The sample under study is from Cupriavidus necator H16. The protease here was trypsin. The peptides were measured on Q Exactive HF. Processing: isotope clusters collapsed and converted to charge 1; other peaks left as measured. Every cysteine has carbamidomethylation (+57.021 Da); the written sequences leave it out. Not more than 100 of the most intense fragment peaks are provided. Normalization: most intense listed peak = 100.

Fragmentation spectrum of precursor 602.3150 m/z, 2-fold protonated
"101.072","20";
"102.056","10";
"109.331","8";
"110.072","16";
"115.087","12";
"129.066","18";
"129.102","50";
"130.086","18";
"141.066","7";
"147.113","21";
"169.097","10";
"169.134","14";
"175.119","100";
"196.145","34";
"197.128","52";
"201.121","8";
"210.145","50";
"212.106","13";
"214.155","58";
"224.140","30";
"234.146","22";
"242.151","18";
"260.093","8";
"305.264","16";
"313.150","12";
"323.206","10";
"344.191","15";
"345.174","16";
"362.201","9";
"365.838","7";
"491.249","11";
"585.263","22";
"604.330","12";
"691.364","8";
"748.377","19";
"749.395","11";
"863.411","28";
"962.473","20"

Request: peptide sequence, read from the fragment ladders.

The neutral mass calculated from the precursor m/z 602.3150 and charge 2+ is 1202.615 Da.

Beginning at water plus a proton (19.018), read the y ions from the C-terminus:
y1 147.113: +128.095 = K
y2 234.146: +87.033 = S
y3 362.201: +128.055 = Q
y4 491.249: +129.048 = E
y5 604.330: +113.081 = L/I
y6 691.364: +87.034 = S
y7 748.377: +57.013 = G
y8 863.411: +115.034 = D
y9 962.473: +99.062 = V
From the end of the y ladder to the whole peptide (MH+): 241.15 = a gap that fits L/I + Q (order open)

Sequence with mass gaps: (241.15 Da)VDGSLEQSK. Leu and Ile weigh the same, so both are written L.

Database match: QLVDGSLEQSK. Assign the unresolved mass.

QL accounts for the 241.15 gap (calc. 241.143).
Whole peptide: calculated 1202.614 Da, measured 1202.615.

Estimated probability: 0.99
Assigned peaks:
  214.16 a2
  129.10 y1-18
  224.14 b2-18
  863.41 y8
  234.15 y2
  147.11 y1
  101.07 a1
  962.47 y9
  748.38 y7
  130.09 y1-17
  242.15 b2
  345.17 y3-17
  344.19 y3-18
  604.33 y5
  491.25 y4
  323.21 b3-18
  102.06 immonium E
  362.20 y3
  691.36 y6